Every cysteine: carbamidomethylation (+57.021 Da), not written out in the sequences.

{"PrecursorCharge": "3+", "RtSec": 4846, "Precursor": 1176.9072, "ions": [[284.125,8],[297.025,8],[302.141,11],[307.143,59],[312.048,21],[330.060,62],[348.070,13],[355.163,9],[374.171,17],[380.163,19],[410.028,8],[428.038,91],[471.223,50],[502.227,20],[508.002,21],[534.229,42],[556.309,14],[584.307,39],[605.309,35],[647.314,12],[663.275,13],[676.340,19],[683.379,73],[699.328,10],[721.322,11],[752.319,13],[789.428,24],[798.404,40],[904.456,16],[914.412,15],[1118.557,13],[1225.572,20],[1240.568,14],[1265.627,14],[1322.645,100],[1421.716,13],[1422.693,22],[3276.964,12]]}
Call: FATEASYPPFELVDANNQIVGFDVDLANALCK, fairly high
Modified residues: only the fixed ones
Formula: C159H238N38O51S
Monoisotopic mass: 3527.6919 Da
Error: +2.2 ppm
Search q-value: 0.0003
Fragment annotation:
307.143 y2 +CK
605.309 y5 +NAL
676.340 y6 +A
789.428 y7 +L
904.456 y8 +D
1118.557 y10 +DV
1265.627 y11 +F
1322.645 y12 +G
1421.716 y13 +V
1240.568 b11
502.227 b5-18
752.319 b7-18
374.171 int PFE
471.223 int PPFE
584.307 int PPFEL
683.379 int PPFELV

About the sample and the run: Protein digestion was performed with trypsin.